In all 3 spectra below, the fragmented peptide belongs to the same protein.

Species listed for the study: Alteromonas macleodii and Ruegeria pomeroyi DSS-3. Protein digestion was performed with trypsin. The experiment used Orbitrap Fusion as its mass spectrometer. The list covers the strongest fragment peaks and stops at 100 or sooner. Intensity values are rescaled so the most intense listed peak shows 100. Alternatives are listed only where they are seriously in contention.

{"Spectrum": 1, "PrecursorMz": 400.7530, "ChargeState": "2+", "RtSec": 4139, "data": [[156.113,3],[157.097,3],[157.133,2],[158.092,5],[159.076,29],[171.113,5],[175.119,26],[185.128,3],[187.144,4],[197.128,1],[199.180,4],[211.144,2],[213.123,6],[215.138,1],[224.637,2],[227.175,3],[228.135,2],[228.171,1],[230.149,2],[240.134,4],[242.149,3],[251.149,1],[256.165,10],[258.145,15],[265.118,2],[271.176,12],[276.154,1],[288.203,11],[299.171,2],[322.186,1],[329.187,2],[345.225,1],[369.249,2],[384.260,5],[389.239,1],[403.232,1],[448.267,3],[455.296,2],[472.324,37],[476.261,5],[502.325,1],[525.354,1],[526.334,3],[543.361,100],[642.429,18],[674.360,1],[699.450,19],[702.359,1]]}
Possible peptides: {"TGVAALLR": 0.99}
Annotated peaks: 543.361 is y5, 472.324 is y4, 159.076 is b2, 175.119 is y1, 699.450 is y7, 642.429 is y6, 258.145 is b3, 271.176 is y2-NH3, 288.203 is y2, 256.165 is internal-AAL, 384.260 is y3-NH3, 158.092 is y1-NH3, 171.113 is internal-VA, 240.134 is b3-H2O, 199.180 is internal-LL-CO, 526.334 is y5-NH3, 157.097 is internal-GV, 242.149 is internal-VAA, 185.128 is internal-AL, 227.175 is internal-LL, 455.296 is y4-NH3, 228.135 is internal-GVA, 157.133 is internal-AL-CO, 230.149 is a3, 299.171 is internal-GVAA, 369.249 is internal-AALL

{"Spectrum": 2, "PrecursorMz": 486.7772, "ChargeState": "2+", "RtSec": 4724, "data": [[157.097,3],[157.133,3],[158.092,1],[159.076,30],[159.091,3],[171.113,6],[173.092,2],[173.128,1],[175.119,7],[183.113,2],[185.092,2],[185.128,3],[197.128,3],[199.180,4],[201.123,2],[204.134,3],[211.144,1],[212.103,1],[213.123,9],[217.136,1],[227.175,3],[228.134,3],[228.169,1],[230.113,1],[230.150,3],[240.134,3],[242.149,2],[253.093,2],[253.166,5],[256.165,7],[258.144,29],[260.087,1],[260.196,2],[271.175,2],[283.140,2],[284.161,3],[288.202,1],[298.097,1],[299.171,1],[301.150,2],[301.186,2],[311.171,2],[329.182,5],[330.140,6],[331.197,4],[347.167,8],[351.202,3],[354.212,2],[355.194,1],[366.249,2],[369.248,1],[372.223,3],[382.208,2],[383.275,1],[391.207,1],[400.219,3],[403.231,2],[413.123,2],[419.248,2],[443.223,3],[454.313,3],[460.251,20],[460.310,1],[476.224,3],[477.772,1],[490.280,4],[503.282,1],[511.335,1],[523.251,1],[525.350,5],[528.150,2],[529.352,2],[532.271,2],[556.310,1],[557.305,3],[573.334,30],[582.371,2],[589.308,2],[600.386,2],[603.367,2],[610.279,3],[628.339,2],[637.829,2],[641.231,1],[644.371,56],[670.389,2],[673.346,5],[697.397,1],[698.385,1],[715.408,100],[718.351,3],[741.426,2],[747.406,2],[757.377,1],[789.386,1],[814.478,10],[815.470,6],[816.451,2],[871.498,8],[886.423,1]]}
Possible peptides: {"TGVAALLRGD": 0.99}
Annotated peaks: 715.408 is y7, 644.371 is y6, 159.076 is b2, 573.334 is y5, 258.144 is b3, 460.251 is y4, 814.478 is y8, 871.498 is y9, 347.167 is y3, 256.165 is internal-AAL, 330.140 is y3-NH3, 171.113 is internal-VA, 329.182 is b4, 199.180 is internal-LL-CO, 240.134 is b3-H2O, 230.150 is a3, 185.128 is internal-AL, 227.175 is internal-LL, 400.219 is b5, 157.133 is internal-AL-CO, 443.223 is y4-NH3, 454.313 is internal-ALLR, 157.097 is internal-GV, 228.134 is internal-GVA, 372.223 is a5, 311.171 is b4-H2O, 242.149 is internal-VAA, 382.208 is b5-H2O, 301.186 is a4, 477.772 is prec-H2O^2, 698.385 is y7-NH3, 697.397 is y7-H2O, 369.248 is internal-AALL, 383.275 is internal-LLR, 299.171 is internal-GVAA, 556.310 is y5-NH3
Likely also present: LSRAEAEEISILK/3 at m/z 486.94, with 201.123 is b2, 260.196 is y2, 460.310 is y4, 557.305 is b5, 628.339 is b6, 886.423 is b8

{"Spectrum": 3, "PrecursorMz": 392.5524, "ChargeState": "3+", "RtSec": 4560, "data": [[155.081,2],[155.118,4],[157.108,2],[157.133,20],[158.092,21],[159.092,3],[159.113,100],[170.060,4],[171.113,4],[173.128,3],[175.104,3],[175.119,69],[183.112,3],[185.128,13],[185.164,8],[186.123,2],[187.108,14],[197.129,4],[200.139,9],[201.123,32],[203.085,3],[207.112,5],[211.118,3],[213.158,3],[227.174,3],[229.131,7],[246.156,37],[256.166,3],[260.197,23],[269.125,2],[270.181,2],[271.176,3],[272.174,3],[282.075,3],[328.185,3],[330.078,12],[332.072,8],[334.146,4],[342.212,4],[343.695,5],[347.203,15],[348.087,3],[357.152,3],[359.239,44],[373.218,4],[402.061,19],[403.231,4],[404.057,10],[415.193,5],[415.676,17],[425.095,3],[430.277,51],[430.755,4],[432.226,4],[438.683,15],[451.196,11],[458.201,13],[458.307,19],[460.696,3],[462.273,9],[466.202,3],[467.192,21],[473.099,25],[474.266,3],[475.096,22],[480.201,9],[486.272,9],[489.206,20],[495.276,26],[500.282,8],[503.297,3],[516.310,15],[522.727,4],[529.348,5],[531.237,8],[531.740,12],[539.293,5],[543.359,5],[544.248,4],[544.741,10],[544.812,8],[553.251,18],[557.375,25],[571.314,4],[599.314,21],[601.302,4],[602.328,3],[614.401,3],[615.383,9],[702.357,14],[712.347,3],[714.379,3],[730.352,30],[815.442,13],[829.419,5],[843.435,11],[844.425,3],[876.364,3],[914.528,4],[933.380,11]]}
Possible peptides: {"SVERELAMLK": 0.99}
Annotated peaks: 159.113 is a2, 495.276 is y8^2, 260.197 is y2, 187.108 is b2, 486.272 is y8-H2O^2, 462.273 is y4, 544.812 is y9^2, 343.695 is y6-H2O^2, 430.755 is y7^2, 714.379 is b6

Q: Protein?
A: Acetolactate synthase small subunit (ilvN, Q5LQB4, Ruegeria pomeroyi).

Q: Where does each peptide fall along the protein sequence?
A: SVERELAMLK (109-118), TGVAALLR (177-184), TGVAALLRGD (177-186).

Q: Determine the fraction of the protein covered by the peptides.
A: That is 20 of 186 residues, so 11%.